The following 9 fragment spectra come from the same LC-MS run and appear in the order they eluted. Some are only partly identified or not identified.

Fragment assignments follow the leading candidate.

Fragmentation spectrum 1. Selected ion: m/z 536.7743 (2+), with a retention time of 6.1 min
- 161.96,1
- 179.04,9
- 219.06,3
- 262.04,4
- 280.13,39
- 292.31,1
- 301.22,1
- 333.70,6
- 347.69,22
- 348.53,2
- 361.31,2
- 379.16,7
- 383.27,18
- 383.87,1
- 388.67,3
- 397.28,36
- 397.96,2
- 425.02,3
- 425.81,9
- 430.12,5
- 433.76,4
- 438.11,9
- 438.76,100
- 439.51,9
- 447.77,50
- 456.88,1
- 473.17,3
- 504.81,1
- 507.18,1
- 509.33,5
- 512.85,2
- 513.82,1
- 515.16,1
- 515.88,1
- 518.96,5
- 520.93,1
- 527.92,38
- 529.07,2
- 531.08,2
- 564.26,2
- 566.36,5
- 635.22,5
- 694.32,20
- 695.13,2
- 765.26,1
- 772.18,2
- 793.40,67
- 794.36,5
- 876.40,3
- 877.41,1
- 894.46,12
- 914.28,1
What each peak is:
mz,ion
793.40,b6
447.77,b7²⁺
280.13,y2
527.92,parent-H2O²⁺
397.28,b6²⁺
347.69,b5²⁺
694.32,b5
894.46,b7
438.11,b2
179.04,y1
379.16,y3
566.36,b4
794.36,b6 13C
509.33,b3
635.22,y6
262.04,y2-H2O
876.40,b7-H2O
695.13,b5 13C
Best match: [TMT6plex]-AHAGQVTC[Carbamidomethyl]
Certainty: firm
Monoisotopic mass: 1071.5334 Da
Precursor neutral mass: 1071.534 Da

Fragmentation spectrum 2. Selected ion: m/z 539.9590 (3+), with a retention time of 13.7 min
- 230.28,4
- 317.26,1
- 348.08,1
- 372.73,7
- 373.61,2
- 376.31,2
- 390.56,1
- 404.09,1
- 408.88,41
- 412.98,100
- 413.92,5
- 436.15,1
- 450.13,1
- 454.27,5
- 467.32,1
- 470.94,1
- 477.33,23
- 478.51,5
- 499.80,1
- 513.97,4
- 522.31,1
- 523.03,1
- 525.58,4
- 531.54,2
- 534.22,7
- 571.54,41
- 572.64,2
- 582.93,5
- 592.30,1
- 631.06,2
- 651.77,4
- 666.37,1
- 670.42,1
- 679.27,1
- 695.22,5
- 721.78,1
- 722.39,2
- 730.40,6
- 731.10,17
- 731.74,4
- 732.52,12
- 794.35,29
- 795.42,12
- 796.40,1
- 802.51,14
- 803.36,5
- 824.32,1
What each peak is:
mz,ion
408.88,b5²⁺
571.54,b8²⁺
477.33,y2
802.51,y5
478.51,y2 13C
454.27,b2
803.36,y5 13C
582.93,y8²⁺
513.97,b7²⁺
376.31,y1
Best match: [TMT6plex]-SHPQDPIDTK[TMT6plex], carrying a sodium ion in place of a proton (+21.982 Da) at an undetermined site
Certainty: good
Precursor neutral mass: 1616.855 Da

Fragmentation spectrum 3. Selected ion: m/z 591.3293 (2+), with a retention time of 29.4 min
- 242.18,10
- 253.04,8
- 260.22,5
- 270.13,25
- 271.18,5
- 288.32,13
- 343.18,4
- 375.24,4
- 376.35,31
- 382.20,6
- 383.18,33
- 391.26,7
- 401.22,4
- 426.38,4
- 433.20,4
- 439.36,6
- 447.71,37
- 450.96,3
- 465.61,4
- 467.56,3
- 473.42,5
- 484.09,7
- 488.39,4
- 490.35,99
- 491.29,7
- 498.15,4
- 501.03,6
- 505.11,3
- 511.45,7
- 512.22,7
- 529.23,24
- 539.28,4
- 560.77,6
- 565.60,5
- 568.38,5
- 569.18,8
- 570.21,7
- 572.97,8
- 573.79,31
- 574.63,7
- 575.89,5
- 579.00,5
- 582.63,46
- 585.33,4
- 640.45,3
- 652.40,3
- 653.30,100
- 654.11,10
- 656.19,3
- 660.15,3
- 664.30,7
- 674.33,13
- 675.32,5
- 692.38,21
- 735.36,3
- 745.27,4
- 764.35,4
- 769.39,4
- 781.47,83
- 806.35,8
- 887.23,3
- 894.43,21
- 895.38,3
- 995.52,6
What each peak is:
mz,ion
653.30,y3
490.35,y2
781.47,y4
582.63,parent-H2O²⁺
447.71,y5²⁺
383.18,b3-H2O
376.35,y1
270.13,b2-H2O
529.23,b4
692.38,b5
894.43,y5
674.33,b5-H2O
288.32,b2
654.11,y3 13C
806.35,b6
512.22,b4-NH3
491.29,y2 13C
995.52,y6
260.22,a2
401.22,b3
895.38,y5 13C
Best match: WTIQYNK[TMT6plex]
Certainty: firm
Monoisotopic mass: 1180.6443 Da
Precursor neutral mass: 1180.644 Da

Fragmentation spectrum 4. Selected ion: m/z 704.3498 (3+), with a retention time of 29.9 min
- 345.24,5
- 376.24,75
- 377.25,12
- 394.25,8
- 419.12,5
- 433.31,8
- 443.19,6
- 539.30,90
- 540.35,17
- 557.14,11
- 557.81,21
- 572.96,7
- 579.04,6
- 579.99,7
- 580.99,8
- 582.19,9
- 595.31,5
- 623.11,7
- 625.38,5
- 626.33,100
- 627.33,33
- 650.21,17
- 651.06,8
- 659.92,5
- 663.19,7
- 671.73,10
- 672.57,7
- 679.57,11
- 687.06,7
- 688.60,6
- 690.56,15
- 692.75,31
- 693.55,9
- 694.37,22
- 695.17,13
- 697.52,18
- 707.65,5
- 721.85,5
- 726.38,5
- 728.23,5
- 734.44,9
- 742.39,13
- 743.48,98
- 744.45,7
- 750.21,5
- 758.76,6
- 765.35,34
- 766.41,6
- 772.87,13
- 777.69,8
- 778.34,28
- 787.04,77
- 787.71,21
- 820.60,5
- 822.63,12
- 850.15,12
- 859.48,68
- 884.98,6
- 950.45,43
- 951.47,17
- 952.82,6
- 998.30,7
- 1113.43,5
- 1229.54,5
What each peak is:
mz,ion
626.33,y3
743.48,b12²⁺
539.30,y2
787.04,b13²⁺
376.24,y1
859.48,b14-H2O²⁺
950.45,b7
765.35,b5
627.33,y3 13C
778.34,b13-H2O²⁺ or b13-NH3²⁺
694.37,b4
697.52,y4
540.35,y2 13C
951.47,b7 13C
695.17,b4 13C
377.25,y1 13C
557.14,b8²⁺
734.44,b12-H2O²⁺
766.41,b5 13C
758.76,y12²⁺
595.31,b3
1113.43,b8
345.24,b1
Best match: [TMT6plex]-N[Deamidated]SYVAGQYDDAASYK[TMT6plex]
Certainty: firm
Monoisotopic mass: 2110.0261 Da
Precursor neutral mass: 2110.028 Da

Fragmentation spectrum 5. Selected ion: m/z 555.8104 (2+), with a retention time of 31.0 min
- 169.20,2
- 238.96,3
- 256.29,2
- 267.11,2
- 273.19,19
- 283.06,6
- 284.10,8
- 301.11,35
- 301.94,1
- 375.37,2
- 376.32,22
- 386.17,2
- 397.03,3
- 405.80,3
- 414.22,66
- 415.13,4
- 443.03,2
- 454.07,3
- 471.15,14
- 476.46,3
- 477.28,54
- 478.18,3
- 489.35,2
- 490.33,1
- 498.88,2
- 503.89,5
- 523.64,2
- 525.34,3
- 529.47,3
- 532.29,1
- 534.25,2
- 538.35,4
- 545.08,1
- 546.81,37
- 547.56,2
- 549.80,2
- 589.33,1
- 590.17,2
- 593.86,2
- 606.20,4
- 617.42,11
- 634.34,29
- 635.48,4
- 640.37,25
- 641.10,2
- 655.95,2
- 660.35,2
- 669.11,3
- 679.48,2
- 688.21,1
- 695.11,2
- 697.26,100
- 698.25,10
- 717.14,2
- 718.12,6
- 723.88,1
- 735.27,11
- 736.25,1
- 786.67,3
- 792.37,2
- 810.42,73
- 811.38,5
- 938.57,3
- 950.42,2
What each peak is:
mz,ion
697.26,y4
810.42,y5
414.22,b3
477.28,y2
546.81,parent-H2O²⁺
301.11,b2
634.34,b5
640.37,y3
376.32,y1
273.19,a2
471.15,b4
735.27,b6
698.25,y4 13C
284.10,b2-NH3
283.06,b2-H2O
811.38,y5 13C
635.48,b5 13C
415.13,b3 13C
405.80,y5²⁺
478.18,y2 13C
792.37,y5-H2O
386.17,a3
498.88,y6²⁺
736.25,b6 13C
Best match: NWLGYTK[TMT6plex]
Certainty: firm
Monoisotopic mass: 1109.6072 Da
Precursor neutral mass: 1109.606 Da

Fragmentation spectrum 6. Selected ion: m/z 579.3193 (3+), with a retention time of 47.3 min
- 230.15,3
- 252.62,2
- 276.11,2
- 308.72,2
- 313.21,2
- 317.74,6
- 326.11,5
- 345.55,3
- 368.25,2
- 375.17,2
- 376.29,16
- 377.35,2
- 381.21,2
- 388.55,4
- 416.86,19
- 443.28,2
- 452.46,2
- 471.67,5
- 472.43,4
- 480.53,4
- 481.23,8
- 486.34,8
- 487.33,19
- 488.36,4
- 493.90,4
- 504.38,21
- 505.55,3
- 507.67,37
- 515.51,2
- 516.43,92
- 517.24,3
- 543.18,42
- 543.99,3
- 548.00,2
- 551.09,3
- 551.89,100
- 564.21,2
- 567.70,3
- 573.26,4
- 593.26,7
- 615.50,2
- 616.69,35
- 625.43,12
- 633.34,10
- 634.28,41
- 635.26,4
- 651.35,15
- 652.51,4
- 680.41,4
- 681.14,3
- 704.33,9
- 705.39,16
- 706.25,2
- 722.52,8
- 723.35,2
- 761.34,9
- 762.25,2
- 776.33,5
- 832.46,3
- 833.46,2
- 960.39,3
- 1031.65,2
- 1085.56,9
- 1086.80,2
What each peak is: none
Best match: none found
Precursor neutral mass: 1734.936 Da

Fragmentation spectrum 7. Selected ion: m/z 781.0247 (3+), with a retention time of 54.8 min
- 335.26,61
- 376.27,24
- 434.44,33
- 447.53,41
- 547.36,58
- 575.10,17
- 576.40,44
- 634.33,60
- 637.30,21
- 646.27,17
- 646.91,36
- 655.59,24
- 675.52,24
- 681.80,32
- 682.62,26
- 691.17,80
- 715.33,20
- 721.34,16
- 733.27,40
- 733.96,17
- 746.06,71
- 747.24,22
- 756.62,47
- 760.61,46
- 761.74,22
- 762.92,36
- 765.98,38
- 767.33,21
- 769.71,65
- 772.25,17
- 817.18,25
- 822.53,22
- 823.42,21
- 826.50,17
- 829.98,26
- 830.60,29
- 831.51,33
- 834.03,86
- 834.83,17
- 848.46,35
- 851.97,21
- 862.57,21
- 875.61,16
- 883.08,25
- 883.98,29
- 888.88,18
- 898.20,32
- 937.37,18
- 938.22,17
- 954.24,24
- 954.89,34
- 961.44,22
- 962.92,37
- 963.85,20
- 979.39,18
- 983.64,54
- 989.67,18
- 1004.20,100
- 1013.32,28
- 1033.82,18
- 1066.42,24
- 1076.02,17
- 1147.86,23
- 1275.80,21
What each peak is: none
Best match: no reliable match
Precursor neutral mass: 2340.052 Da

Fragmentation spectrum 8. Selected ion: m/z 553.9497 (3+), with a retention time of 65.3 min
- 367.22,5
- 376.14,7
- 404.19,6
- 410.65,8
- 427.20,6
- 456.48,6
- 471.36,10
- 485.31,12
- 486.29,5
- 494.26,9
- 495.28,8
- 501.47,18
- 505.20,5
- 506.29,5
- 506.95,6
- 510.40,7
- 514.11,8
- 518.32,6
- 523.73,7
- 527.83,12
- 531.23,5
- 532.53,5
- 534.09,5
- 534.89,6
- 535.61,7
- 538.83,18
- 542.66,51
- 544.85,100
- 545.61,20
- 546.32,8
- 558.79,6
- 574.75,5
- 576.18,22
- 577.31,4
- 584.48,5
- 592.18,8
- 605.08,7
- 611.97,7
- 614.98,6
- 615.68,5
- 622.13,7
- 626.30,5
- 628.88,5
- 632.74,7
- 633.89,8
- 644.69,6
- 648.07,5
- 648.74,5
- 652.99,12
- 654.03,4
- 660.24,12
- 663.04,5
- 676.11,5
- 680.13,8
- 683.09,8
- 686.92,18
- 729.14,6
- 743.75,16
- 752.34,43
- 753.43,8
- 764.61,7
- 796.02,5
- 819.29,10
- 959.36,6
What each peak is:
mz,ion
542.66,b7²⁺
576.18,y4
538.83,y8²⁺
686.92,b9²⁺
743.75,b10²⁺
456.48,b2
584.48,b3
577.31,y4 13C
Best match: [TMT6plex]-LLQSFEDQC[Carbamidomethyl]LR, carrying a sodium ion in place of a proton (+21.982 Da) at an undetermined site
Certainty: speculative
Precursor neutral mass: 1658.827 Da

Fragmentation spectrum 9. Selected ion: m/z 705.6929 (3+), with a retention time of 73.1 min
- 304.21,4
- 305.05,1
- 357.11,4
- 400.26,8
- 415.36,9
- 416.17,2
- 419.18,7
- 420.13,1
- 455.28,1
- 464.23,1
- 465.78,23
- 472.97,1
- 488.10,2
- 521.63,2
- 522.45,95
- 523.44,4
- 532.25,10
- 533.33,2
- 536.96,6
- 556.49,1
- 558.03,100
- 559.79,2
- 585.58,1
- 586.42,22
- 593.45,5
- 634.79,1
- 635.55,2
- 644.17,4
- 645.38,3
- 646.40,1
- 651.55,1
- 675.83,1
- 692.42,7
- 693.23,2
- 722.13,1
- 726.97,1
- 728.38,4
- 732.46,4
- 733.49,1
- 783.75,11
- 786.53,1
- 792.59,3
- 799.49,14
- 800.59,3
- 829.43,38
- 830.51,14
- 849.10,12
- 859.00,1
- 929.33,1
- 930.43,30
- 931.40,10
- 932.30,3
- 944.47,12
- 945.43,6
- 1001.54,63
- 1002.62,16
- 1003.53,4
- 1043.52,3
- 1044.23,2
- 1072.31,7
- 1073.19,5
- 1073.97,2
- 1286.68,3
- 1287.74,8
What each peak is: none
Best match: no peptide assigned
Precursor neutral mass: 2114.057 Da

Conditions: Organisms in this study: Homo sapiens and Mus musculus. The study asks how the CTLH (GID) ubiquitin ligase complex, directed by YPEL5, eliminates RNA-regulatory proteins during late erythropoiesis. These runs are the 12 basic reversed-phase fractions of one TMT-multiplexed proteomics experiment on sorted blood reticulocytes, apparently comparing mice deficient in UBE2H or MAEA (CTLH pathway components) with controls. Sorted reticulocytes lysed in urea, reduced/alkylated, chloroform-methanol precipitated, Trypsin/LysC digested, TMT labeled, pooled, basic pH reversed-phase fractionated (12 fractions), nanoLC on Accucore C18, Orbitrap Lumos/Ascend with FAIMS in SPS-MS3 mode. Experimental condition: material: sorted blood reticulocytes; method: TMT multiplexed, SPS-MS3 with FAIMS; fraction: BPRP fraction 08. Enzymatic digestion was performed using trypsin. Fragmentation technique: CID. MS2 resolution: low (0.5 m/z tolerance).